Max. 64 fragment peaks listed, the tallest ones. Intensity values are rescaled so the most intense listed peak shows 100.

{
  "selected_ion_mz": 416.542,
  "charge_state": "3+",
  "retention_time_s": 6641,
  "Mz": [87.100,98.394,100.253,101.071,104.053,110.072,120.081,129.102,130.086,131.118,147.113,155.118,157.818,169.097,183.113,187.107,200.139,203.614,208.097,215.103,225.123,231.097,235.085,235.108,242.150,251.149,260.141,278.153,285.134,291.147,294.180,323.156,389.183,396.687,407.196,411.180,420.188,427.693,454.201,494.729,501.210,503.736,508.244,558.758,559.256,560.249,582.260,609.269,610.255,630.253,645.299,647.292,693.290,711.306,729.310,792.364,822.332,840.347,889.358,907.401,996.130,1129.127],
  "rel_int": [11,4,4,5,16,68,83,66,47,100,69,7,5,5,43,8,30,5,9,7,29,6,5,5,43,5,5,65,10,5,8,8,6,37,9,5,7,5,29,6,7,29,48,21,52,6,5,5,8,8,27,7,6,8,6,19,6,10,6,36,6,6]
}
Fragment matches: 101.07 = immonium Q; 104.05 = immonium M; 110.07 = immonium H; 120.08 = immonium F; 129.10 = y1-H2O; 130.09 = y1-NH3; 147.11 = y1; 187.11 = internal VD-CO; 215.10 = internal VD; 225.12 = b2-NH3; 231.10 = internal TE; 242.15 = b2; 260.14 = y2-H2O; 278.15 = y2; 285.13 = internal FH; 323.16 = y5++; 389.18 = y3-H2O; 396.69 = y6++; 407.20 = y3; 454.20 = y7++; 494.73 = y8-H2O++; 501.21 = internal DFHT; 503.74 = y8++; 508.24 = y4; 558.76 = y9-H2O++; 559.26 = y9-NH3++; 645.30 = y5; 792.36 = y6; 907.40 = y7
Ranked matches: {"LQVDFHTEMK": "confident, 99%"}
Explained intensity: 70%; Cleavages seen: 8 of 9; Organism: Homo sapiens; Observed mass: 1246.604 Da; Stretches of unproven order: L1-Q2

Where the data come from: organism=Homo sapiens. Sample conditions: material: peripheral blood mononuclear cell nuclear extract; treatment: none (nuclear proteome); extract: nuclear extract, FASP digest; method: label-free, SAX fractionation; fraction: SAX pH 8. How were the ions fragmented? By HCD.